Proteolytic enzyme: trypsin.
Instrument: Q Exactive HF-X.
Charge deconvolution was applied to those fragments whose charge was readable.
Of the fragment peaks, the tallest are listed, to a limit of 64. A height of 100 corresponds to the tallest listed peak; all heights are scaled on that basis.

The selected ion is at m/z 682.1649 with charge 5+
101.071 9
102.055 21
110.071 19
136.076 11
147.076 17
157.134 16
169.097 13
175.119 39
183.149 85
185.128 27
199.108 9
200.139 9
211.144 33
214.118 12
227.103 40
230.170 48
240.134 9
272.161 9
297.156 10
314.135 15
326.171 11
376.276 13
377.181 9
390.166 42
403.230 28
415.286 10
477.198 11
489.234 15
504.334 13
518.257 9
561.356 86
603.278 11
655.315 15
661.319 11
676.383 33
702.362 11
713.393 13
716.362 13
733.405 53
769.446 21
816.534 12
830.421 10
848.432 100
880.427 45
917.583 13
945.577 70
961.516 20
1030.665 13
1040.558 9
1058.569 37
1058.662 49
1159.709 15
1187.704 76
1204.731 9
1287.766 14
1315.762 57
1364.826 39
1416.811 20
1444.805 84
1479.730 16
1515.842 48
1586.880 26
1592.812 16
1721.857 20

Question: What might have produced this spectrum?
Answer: (+229.16)-TQK(+229.16)EIEQEAAVELSQLRDPQHDLDR (high, 99%)

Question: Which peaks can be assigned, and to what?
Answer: 101.071 = imm Q, 102.055 = imm E, 110.071 = imm H, 175.119 = y1, 230.170 = cleaved tag, 403.230 = y3, 518.257 = y4, 655.315 = y5, 816.534 = b3, 880.427 = y7, 917.583 = a4, 945.577 = b4, 1030.665 = a5, 1058.662 = b5, 1159.709 = a6, 1187.704 = b6, 1287.766 = a7, 1315.762 = b7, 1416.811 = a8, 1444.805 = b8, 1479.730 = y12, 1515.842 = b9, 1586.880 = b10, 1592.812 = y13, 1721.857 = y14

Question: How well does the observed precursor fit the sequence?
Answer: Calculation gives m/z 682.1652, hence an error of -0.4 ppm.

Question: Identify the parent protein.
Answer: Cytochrome b-c1 complex subunit Rieske, mitochondrial (UQCRFS1, P47985), residues 180 to 204.

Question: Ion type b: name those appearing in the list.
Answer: b3, b4, b5, b6, b7, b8, b9 and b10.